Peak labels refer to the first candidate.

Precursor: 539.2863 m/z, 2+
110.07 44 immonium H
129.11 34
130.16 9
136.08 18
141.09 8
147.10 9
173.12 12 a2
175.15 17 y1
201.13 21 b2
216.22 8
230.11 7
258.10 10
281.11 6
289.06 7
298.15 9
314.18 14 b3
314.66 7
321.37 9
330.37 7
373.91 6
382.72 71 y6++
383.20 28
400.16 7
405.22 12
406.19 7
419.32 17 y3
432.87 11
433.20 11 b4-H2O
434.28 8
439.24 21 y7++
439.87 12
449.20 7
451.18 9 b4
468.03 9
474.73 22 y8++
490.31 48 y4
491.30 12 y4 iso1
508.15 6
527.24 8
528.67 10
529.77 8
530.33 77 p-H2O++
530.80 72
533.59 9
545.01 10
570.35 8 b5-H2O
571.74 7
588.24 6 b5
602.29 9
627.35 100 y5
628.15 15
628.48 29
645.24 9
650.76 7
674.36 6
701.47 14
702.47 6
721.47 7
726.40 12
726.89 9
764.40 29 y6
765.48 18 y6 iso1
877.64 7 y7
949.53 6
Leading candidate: EAIHHAIMR
How sure: secure, 99%
Precursor error: +2.9 ppm
Cleavages seen: 7 of 8
From protein: Sulfate adenylyltransferase (sat, A9A541)
Residues: 264-272
Observed mass: 1076.558 Da

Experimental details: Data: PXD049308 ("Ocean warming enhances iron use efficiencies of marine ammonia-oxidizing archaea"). The sample is from Nitrosopumilus maritimus SCM1. Experimental condition: strain: SCM1; material: whole cells; medium: trace metal clean medium with 1 mM ammonia. The protein sample was treated with trypsin for digestion. Instrument: Orbitrap Fusion. Expect fragment mass errors of up to 0.5 m/z.